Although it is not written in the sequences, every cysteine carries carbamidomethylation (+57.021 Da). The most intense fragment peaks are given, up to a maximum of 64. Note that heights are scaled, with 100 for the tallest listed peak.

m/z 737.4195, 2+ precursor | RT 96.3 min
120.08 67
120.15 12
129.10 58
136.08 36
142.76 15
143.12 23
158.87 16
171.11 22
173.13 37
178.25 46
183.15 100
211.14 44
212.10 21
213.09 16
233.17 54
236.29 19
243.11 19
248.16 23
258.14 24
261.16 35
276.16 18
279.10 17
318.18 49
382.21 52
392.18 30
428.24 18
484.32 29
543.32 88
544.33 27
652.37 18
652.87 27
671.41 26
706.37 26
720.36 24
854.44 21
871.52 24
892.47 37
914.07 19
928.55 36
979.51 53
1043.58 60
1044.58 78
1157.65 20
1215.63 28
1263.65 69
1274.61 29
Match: GIFLDGSIKPAVEK [0.99]
Chemical formula: C68H112N16O20
Monoisotopic mass: 1472.8239 Da
Precursor mass error: +0.4 ppm
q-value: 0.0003
Protein match: Nicotinic receptor-associated protein 4 (nra-4, H2KYE0)
Position in protein: 713-726
Taxon: Caenorhabditis elegans
Residues whose order the peaks leave open: G1-I2, S7-I8, P10-V12, E13-K14
Fragment matches:
m/z 543.32: y5
m/z 1044.58: y10 13C
m/z 120.08: F immonium
m/z 1043.58: y10
m/z 129.10: y1-H2O
m/z 318.18: b3
m/z 928.55: y9
m/z 652.87: y12²⁺ 13C
m/z 671.41: y6
m/z 258.14: y2-H2O
m/z 871.52: y8
m/z 143.12: a2
m/z 171.11: b2
m/z 652.37: y12²⁺
m/z 276.16: y2

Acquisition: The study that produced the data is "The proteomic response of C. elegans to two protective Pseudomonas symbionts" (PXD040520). Sample species: Caenorhabditis elegans. Sample conditions: material: whole body; genotype: wild type; treatment: Escherichia coli OP50 (control); time: 12 h post L4 (young adult); medium: peptone-free medium plates. The digestion used trypsin. Instrument: Orbitrap Fusion Lumos; fragmentation: HCD.